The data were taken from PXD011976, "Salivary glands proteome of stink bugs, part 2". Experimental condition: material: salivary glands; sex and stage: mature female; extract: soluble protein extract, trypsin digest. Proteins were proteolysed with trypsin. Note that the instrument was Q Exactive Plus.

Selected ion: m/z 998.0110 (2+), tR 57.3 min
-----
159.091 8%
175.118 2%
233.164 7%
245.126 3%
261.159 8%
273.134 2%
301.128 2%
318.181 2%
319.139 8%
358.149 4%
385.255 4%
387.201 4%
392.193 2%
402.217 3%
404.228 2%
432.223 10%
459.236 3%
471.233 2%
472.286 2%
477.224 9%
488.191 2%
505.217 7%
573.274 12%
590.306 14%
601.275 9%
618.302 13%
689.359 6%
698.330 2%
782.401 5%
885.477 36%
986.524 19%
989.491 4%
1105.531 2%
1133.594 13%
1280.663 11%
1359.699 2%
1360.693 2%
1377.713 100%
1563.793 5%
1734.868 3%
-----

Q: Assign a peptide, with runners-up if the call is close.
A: IFGNWPFFTPSQTSPIR
Certainty: very strong, 99%

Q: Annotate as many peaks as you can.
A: y12 1377.713; y8 885.477; y9 986.524; a5 590.306; b5 618.302; y10 1133.594; y11 1280.663; b4 432.223; b5-NH3 601.275; b2 261.159; int FGN 319.139; immonium W 159.091; int FGNW 505.217; a2 233.164; y12^2 689.359; y13^2 782.401; y13 1563.793; precursor-NH3^2 989.491; y3 385.255; int GNW 358.149; int PF 245.126; y15 1734.868; y4 472.286; y12-NH3 1360.693; y1 175.118; b3 318.181; int PFF 392.193; y12-H2O 1359.699; int NW 301.128; int NW-CO 273.134; a4 404.228; b6-NH3 698.330